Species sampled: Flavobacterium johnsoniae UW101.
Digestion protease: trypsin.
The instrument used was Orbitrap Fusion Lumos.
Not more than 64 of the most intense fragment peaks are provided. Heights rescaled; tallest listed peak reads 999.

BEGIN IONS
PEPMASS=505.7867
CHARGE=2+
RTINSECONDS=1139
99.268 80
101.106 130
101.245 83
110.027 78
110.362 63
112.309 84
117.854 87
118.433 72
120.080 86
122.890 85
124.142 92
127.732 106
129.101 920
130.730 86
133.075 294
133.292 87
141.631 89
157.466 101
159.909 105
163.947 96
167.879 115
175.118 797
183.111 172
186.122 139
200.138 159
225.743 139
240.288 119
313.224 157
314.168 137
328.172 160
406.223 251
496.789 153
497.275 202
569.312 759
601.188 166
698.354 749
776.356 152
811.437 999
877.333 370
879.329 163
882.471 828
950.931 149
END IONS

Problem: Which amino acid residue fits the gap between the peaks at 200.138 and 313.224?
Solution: The gap comes to 113.086. The residue that fits is leucine or isoleucine (L/I), residue mass 113.084.

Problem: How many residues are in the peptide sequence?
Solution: It contains 9 residues.

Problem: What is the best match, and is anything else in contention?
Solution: KALEAAVH(ox)R
Match confidence: 0.90

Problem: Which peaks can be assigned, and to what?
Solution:
mz,ion
101.11,a1
175.12,y1
183.11,b2-17
200.14,b2
313.22,b3
314.17,internal ALE
328.17,y2
406.22,y7^2
496.79,parent-18^2
497.28,parent-17^2
569.31,y5
698.35,y6
811.44,y7
882.47,y8

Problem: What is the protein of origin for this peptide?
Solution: asparagine synthase (glutamine-hydrolyzing) (Fjoh_2251, A5FHN9), residues 214 to 222.